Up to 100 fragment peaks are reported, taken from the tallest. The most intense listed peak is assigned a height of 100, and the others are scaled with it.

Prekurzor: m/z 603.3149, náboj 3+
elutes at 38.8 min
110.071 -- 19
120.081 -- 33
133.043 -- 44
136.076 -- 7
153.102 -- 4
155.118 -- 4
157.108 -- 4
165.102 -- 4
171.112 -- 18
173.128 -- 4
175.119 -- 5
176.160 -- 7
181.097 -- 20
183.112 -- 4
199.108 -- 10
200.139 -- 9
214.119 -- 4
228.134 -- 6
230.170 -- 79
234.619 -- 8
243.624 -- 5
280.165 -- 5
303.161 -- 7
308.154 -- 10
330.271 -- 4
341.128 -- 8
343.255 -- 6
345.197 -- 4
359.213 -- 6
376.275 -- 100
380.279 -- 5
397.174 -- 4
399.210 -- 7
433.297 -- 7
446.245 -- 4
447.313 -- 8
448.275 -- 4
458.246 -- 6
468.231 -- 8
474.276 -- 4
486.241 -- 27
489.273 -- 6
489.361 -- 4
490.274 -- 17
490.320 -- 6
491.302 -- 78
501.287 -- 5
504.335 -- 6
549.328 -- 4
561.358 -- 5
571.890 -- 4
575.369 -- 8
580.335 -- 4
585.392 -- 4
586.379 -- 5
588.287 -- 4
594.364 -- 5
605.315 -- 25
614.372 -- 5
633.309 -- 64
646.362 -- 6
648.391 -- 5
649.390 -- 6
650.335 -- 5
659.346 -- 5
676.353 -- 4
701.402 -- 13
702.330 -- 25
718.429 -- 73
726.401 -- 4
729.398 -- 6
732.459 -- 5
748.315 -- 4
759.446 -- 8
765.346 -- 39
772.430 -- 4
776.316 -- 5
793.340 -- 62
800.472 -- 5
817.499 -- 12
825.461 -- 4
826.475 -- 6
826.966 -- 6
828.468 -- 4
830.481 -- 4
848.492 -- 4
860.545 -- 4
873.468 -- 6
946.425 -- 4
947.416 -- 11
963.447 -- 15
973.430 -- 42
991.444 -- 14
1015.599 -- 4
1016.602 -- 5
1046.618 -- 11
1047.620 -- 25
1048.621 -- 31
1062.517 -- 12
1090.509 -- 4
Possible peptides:
1. RNQSFC[Carbamidomethyl]PTVNLDK[TMT6plex], confident, 99%
Mods: carbamidomethylation on C6 and a TMT 6/10/11-plex tag on K13
Mass error: -1.2 ppm
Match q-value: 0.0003
Protein match: Large ribosomal subunit protein uL15 (Rpl27a, P14115)
Protein positions: 65-77
Species: Mus musculus
Observed mass: 1806.923 Da
Fragment assignments: 376.275 y_1; 230.170 tag ion; 491.302 y_2; 718.429 y_4; 633.309 b_5; 793.340 b_6; 133.043 immonium C(cam); 973.430 b_8-H2O; 765.346 a_6; 120.081 immonium F; 486.241 b_4; 605.315 a_5; 181.097 internal PT-H2O; 171.112 internal PT-CO; 963.447 a_8; 991.444 b_8; 701.402 y_4-NH3; 817.499 y_5; 1062.517 a_9; 199.108 internal PT; 308.154 b_5-H2O²⁺; 200.139 internal NL-CO; 234.619 b_4-H2O²⁺; 468.231 b_4-H2O; 399.210 b_3; 228.134 internal NL; 458.246 a_4; 776.316 b_6-NH3; 586.379 y_3-H2O; 243.624 b_4²⁺; 800.472 y_5-NH3; 214.119 internal VN; 474.276 y_2-NH3; 1015.599 y_7; 1090.509 b_9; 397.174 b_6²⁺

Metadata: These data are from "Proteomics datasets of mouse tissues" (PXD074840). The sample under study is from Mus musculus. Recorded for this sample: strain: C57BL/6N; sex: male and female mixed in TMT set. Enzymatic digestion was performed using trypsin. Fragmentation was carried out by HCD, with Orbitrap Exploris 240 as the instrument.